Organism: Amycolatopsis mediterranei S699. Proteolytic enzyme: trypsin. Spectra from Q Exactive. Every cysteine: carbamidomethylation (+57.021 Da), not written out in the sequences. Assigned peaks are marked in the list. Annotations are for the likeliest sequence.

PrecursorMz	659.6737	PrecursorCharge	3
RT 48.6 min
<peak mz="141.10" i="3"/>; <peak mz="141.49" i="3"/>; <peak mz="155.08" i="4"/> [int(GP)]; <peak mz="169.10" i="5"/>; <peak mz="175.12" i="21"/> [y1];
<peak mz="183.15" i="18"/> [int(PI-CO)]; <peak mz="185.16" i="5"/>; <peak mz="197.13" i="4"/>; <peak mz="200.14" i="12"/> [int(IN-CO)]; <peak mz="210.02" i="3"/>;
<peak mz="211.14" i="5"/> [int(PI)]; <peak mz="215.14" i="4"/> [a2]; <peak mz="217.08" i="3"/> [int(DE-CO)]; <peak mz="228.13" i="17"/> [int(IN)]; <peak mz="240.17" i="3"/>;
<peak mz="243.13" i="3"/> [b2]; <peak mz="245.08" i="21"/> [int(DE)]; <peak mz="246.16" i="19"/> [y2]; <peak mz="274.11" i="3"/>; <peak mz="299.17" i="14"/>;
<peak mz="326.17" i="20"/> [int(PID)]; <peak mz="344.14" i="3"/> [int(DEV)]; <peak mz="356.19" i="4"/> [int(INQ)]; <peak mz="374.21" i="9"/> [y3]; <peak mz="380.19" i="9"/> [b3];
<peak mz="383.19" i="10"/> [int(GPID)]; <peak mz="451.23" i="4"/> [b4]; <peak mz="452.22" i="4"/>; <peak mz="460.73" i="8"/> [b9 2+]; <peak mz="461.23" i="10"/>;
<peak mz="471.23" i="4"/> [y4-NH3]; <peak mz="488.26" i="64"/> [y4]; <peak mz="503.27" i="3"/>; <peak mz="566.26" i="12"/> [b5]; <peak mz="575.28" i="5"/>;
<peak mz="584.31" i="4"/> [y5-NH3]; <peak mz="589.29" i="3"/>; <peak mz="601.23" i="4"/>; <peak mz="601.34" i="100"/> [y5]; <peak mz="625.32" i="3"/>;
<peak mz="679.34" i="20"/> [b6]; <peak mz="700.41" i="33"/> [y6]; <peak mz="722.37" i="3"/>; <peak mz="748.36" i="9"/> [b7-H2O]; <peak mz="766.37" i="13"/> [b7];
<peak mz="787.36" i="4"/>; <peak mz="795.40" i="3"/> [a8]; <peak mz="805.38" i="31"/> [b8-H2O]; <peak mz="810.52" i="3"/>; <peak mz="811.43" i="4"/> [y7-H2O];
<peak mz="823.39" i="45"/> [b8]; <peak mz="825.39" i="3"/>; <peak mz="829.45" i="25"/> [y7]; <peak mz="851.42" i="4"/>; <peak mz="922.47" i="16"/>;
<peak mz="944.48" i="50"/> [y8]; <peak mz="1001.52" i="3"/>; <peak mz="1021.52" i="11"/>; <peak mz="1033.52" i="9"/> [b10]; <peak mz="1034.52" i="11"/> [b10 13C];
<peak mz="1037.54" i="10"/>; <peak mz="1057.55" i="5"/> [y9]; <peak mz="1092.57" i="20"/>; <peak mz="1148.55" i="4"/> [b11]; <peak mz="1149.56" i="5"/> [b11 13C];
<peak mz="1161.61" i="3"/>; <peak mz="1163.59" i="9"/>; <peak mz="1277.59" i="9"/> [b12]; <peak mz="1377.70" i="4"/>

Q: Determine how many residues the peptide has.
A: 18 residues long.

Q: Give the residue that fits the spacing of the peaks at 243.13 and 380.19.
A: The peaks are 137.06 apart, matching histidine (H) with residue mass 137.06.

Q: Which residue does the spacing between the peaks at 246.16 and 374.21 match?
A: Observed 128.05, residue mass 128.06, matched to glutamine (Q).

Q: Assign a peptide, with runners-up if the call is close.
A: ELHADLSGPIDEVINQAR
Estimated probability: 99%
Other possibilities: none close

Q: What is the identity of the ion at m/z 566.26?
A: What appears at m/z 566.26 is b5, namely the first 5 residues (ELHAD), charge 1+.

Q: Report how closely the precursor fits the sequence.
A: Calc. m/z 659.6727, error +1.5 ppm.

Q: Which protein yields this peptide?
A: Mucin (RAM_45245, A0A9R0UE23), residues 118 to 135.